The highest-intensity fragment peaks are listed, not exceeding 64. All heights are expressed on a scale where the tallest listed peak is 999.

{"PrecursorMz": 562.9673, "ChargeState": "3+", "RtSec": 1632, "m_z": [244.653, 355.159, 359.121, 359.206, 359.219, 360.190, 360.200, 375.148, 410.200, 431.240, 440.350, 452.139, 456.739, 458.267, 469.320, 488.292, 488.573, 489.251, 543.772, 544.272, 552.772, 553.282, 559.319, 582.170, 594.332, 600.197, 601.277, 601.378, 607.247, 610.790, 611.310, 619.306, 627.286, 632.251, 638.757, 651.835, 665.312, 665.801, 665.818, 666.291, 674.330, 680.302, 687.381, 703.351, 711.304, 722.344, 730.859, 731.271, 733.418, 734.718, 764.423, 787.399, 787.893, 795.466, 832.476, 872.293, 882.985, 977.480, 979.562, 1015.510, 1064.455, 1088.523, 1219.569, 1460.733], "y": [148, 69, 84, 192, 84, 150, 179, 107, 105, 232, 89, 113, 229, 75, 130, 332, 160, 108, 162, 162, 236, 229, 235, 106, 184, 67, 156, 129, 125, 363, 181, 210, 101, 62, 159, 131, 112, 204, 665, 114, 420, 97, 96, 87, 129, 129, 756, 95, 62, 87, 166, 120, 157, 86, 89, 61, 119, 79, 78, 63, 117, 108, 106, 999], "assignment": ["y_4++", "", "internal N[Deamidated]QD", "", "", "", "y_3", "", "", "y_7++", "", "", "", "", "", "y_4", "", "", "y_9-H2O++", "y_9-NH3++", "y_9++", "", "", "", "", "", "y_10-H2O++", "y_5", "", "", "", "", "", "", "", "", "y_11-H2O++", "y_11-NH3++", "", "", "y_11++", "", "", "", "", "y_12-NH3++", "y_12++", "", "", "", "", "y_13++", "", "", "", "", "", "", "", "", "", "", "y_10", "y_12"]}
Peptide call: LLIQN[Deamidated]QDEMIKQGR (90%)
Elemental formula: C71H123N21O24S
Theoretical neutral mass: 1685.8771 Da
Backbone bonds with an ion: 9 of 13
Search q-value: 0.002
Source protein: ADP,ATP carrier protein (ABT, P27080)
Protein positions: 34-47
Protein's organism: Chlamydomonas reinhardtii
Measured neutral mass: 1685.880 Da
Stretches of unproven order: Q6-D7, E8-M9, Q12-R14

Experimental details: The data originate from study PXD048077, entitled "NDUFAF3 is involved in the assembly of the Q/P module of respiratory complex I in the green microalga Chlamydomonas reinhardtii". The sample was taken from Chlamydomonas reinhardtii. Experimental condition: material: purified mitochondria; extract: immunoprecipitation eluate. The protein sample was treated with trypsin for digestion. Acquisition was done on Q Exactive.